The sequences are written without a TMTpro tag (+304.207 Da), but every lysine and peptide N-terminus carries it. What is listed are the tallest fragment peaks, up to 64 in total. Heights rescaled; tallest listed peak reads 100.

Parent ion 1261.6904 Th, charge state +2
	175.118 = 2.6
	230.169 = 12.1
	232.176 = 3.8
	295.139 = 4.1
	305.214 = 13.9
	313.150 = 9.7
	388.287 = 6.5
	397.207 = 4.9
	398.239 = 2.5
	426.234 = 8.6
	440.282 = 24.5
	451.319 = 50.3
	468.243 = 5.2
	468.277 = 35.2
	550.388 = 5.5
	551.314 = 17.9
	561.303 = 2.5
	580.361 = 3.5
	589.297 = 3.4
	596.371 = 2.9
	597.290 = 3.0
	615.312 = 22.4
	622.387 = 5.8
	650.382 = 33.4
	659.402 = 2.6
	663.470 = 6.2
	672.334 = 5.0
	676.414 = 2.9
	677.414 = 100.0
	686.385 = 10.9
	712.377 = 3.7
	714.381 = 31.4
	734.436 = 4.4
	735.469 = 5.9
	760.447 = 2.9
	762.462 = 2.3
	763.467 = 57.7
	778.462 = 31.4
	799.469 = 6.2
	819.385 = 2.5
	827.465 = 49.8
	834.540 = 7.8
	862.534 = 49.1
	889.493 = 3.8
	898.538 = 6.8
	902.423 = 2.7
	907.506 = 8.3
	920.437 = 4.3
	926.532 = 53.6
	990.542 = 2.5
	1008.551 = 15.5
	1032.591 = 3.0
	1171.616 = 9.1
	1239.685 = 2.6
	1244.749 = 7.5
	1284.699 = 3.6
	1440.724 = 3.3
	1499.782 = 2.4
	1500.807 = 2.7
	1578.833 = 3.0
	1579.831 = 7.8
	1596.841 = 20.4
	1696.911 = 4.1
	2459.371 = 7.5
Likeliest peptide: YM[+15.9949]VLVPSQLYTETPEK
Confidence: secure
Modifications: oxidation on M2
Precursor error: +1.1 ppm
Cleavages seen: 14 of 15
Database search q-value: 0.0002
Neutral mass: 2521.366 Da
Stretches of unproven order: S7-Q8
Explained peaks: internal PSQ-18 (295.139), whole tag (305.214), internal PSQ (313.150), internal PSQL (426.234), a1 (440.282), y1 (451.319), b1 (468.277), b2-64 (551.314), y2 (580.361), internal PSQLY (589.297), b2 (615.312), b3-64 (650.382), y3-18 (659.402), y3 (677.414), a3 (686.385), b3 (714.381), y4-18 (760.447), b4-64 (763.467), y4 (778.462), a4 (799.469), b4 (827.465), b5-64 (862.534), y5-18 (889.493), a5 (898.538), y5 (907.506), b5 (926.532), y6-18 (990.542), y6 (1008.551), y7 (1171.616), y8 (1284.699), y10 (1499.782), y11-18 (1578.833), y11 (1596.841)

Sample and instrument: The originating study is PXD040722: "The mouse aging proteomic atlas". Sample species: Mus musculus. Recorded for this sample: strain: C57BL/6J; genotype: wild type; mixed in run: ages 6, 15, 24 and 30 months. The sample was digested using trypsin. Data acquired on Orbitrap Fusion Lumos.